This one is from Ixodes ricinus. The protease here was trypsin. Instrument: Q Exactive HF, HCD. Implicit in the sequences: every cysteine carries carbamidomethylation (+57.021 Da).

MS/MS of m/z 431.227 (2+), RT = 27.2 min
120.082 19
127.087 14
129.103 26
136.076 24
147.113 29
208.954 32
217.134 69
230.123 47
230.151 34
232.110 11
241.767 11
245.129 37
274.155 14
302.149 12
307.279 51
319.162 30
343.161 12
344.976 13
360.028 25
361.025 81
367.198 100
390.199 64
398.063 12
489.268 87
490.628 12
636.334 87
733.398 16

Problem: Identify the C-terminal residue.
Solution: Lysine [K].

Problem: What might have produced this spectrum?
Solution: AGPFVAGDK
Estimated confidence: 0.99

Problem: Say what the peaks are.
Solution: imm. F at 120.082, y1-H2O at 129.103, y1 at 147.113, int PF-CO at 217.134, int PF at 245.129, int GPF at 302.149, y3 at 319.162, int VAGD at 343.161, y7²⁺ at 367.198, y4 at 390.199, y5 at 489.268, y6 at 636.334

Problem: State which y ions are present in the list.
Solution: y1, y3, y4, y5, y6 and y7.

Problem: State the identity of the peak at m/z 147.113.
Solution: m/z: 147.113 | Ion: y1 | Description: the last residue (K), charge 1+

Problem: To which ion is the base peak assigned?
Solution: Identity of m/z 367.198: y7²⁺ - the last 7 residues (PFVAGDK), charge 2+.